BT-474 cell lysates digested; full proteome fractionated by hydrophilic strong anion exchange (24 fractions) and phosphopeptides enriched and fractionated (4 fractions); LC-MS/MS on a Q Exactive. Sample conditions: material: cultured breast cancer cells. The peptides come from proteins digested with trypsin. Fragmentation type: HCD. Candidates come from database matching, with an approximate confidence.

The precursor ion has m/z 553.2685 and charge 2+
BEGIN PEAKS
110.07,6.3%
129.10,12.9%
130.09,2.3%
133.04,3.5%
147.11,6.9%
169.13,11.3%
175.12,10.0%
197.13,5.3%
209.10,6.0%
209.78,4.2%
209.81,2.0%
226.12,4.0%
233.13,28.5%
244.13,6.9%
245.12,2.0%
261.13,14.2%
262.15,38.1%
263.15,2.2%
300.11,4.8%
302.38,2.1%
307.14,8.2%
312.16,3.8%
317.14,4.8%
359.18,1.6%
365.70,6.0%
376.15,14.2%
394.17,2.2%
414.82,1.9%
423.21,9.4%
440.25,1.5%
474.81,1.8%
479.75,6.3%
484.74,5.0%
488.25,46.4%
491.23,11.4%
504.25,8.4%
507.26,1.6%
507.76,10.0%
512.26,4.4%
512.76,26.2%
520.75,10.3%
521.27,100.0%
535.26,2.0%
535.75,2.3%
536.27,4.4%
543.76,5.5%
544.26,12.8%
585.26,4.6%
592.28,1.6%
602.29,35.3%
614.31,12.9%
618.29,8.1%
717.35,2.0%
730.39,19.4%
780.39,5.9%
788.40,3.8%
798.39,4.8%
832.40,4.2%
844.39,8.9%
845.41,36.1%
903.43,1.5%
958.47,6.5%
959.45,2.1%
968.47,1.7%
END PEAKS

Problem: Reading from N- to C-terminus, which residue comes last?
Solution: R, arginine.

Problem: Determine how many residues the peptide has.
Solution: 9 amino acid residues.

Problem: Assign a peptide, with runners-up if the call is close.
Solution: M[Oxidation]LDKNPESR (very high, 99%)

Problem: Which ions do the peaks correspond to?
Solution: y1 = 175.12; b2-CH4SO = 197.13; a2 = 233.13; int. DK = 244.13; y2-NH3 = 245.12; b2 = 261.13; y2 = 262.15; b3-CH4SO = 312.16; y6++ = 365.70; b3 = 376.15; y7++ = 423.21; b4-CH4SO = 440.25; y8++ = 479.75; y4 = 488.25; b4 = 504.25; parent-CH4SO++ = 521.27; parent-H2O++ = 544.26; y5-NH3 = 585.26; y5 = 602.29; b5 = 618.29; y6 = 730.39; b7-CH4SO = 780.39; b7 = 844.39; y7 = 845.41

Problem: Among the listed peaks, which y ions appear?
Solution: y1, y2, y4, y5, y6, y7 and y8.

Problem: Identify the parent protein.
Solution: Calcium/calmodulin-dependent protein kinase kinase 2 (CAMKK2, Q96RR4), residues 426 to 434.